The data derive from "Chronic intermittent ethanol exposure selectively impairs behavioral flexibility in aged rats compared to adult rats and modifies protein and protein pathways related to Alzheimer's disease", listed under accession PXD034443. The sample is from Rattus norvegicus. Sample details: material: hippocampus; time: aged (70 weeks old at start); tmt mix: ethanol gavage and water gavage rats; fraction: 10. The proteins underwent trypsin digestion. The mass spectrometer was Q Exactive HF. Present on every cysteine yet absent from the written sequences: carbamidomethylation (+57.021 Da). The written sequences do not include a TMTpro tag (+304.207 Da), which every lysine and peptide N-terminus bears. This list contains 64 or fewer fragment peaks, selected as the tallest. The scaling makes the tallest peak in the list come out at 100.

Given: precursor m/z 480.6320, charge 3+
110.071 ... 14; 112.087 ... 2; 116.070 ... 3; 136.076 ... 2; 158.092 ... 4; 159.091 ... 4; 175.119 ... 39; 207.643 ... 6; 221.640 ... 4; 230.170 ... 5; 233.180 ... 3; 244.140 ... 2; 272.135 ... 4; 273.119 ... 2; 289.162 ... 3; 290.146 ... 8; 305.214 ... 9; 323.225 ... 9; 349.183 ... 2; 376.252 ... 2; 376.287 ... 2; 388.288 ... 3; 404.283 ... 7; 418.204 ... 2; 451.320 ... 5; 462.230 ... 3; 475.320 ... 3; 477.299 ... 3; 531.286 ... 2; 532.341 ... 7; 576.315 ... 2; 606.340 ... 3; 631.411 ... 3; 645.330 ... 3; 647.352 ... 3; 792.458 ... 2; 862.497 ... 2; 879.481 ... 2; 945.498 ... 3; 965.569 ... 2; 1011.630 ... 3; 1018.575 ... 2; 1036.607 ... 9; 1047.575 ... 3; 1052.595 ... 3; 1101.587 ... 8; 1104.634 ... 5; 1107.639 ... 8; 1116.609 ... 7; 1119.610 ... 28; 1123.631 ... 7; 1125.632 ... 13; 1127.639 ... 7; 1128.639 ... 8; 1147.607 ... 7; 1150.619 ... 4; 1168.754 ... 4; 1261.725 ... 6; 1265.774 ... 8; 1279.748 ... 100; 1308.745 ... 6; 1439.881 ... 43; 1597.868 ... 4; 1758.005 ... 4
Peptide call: VAGVSKDR
How sure: confident, 99%
PTMs: only the fixed ones | Chemical formula: C50[13C]14H112N14[15N]4O18 | Theoretical neutral mass: 1438.8753 Da | Neutral mass: 1438.874 Da | Order not fixed by the main ion series: S5-K6
Ions assigned:
immonium R-NH3 112.087
y1-NH3 158.092
y1 175.119
y2-H2O 272.135
y2-NH3 273.119
y2 290.146
intact tag 305.214
a1 376.287
b1 404.283
b2 475.320
b3 532.341
b4 631.411
y4-NH3 792.458
y6 965.569
y7 1036.607
b7 1265.774
precursor 1439.881